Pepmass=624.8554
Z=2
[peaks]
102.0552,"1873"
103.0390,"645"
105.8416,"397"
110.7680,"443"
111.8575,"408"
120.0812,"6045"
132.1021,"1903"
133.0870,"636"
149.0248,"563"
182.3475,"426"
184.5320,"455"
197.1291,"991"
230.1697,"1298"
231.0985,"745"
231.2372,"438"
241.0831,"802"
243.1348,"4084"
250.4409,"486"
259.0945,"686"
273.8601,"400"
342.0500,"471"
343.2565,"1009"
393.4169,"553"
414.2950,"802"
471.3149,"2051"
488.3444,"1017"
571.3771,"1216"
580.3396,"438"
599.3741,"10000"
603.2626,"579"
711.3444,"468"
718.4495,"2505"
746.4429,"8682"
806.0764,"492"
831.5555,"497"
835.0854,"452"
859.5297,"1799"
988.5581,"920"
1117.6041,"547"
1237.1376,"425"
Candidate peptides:
1) (tmt)-LAGQFLEEL (0.99)
Modified residues: a TMT 6/10/11-plex tag on the N-terminus; Calculated mass: 1247.6964 Da; Intensity explained: 80%; Taxon: Mus musculus; Termini: one end was not made by the enzyme; Residues the ladder does not order: none
Peak assignments: immonium E = 102.0552, immonium F = 120.0812, y1 = 132.1021, whole tag = 230.1697, EE-CO internal = 231.0985, EE-H2O internal = 241.0831, y2-H2O = 243.1348, EE internal = 259.0945, b1 = 343.2565, b2 = 414.2950, b3 = 471.3149, a4 = 571.3771, b4 = 599.3741, a5 = 718.4495, b5 = 746.4429, b6 = 859.5297, b7 = 988.5581, b8 = 1117.6041

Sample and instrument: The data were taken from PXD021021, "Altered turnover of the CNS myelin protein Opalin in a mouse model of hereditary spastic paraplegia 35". Sample origin: Mus musculus. The study asks how loss of fatty acid 2-hydroxylase (FA2H), the cause of spastic paraplegia 35, changes the protein make-up of central nervous system myelin. Brain myelin from wild-type and FA2H knockout mice aged 6, 13 and 17 months was compared by TMT-labelled quantitative proteomics. Myelin purified from brain by sucrose gradient; acetone precipitation, DTT reduction, acrylamide alkylation, trypsin digestion, TMTsixplex labelling, OFFGEL fractionation (12 fractions), StageTip desalting; Easy-nLC C18 60 min gradient, Orbitrap Velos HCD top10. Conditions of this sample: material: brain myelin; mixed conditions: wild type and FA2H knockout at 6, 13 and 17 months. Proteolysis: trypsin. The instrument used was LTQ Orbitrap Velos. Processing: isotope clusters collapsed and converted to charge 1; other peaks left as measured.